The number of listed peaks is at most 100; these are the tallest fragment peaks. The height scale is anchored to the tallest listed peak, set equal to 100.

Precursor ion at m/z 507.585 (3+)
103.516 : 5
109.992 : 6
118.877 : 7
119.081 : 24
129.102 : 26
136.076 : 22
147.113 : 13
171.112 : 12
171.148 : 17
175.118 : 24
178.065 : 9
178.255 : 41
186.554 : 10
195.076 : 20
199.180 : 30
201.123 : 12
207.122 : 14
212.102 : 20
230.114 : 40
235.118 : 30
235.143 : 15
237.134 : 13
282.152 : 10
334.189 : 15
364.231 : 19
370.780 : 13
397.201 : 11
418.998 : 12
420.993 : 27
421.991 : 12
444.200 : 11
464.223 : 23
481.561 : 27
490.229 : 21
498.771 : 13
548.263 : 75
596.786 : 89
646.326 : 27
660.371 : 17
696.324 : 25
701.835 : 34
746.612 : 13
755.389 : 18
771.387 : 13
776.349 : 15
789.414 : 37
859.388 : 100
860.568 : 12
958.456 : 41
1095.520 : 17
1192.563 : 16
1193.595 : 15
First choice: TQVPHVYTM[Dioxidation]SPTK, probability 0.85
Modifications: dioxidation on M9 | Molecular formula: C66H105N17O22S | Theoretical neutral mass: 1519.7341 Da | Matched intensity: 51% | Backbone bonds with an ion: 7 of 12 | Precursor neutral mass: 1519.733 Da
Identified fragments: 859.39 = y7+ | 596.79 = y10++ | 548.26 = y9++ | 958.46 = y8+ | 230.11 = b2+ | 701.84 = y12-NH3++ | 235.12 = int(PH) | 646.33 = y11++ | 129.10 = y1-H2O+ | 696.32 = y6+ | 136.08 = immonium Y | 212.10 = b2-H2O+ | 1095.52 = y9+ | 1192.56 = y10+ | 334.19 = int(VPH) | 147.11 = y1+ | 237.13 = int(HV) | 282.15 = b5++

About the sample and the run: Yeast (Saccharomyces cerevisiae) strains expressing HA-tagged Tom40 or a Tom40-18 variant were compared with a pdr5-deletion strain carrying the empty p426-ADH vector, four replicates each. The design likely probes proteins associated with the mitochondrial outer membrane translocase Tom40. Recorded for this sample: organism: Saccharomyces cerevisiae. Protease for the digest: trypsin. Fragmentation technique: HCD.